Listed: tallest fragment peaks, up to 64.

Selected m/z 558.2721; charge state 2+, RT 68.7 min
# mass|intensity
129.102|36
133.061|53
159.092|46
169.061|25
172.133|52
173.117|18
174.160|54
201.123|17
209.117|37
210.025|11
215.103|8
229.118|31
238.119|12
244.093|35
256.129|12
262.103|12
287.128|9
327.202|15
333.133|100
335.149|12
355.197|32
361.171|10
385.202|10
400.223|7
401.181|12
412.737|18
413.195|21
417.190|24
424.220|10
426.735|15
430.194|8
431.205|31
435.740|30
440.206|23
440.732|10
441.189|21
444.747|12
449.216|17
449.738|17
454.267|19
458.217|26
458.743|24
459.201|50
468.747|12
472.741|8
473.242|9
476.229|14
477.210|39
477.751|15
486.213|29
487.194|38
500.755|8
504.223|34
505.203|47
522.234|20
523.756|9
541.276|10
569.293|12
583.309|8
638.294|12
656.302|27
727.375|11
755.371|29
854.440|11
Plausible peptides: {"VDWPSAVVEGG": "99%"}
PTMs: none; Formula: C50H74N12O17; Error: +0.1 ppm; Explained intensity: 19%; Backbone bonds with an ion: 6 of 10; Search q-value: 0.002; Order not shown by the fragments: V1-D2, P4-A6
Matched peaks:
- 133.06: y_2
- 159.09: immonium W
- 244.09: y_3-H2O
- 755.37: b_7
- 656.30: b_6
- 401.18: b_3
- 262.10: y_3
- 638.29: b_6-H2O
- 854.44: b_8
- 727.38: a_7
- 361.17: y_4
- 215.10: b_2

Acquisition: Proteins were cut into peptides with trypsin. Source instrument: Q Exactive HF.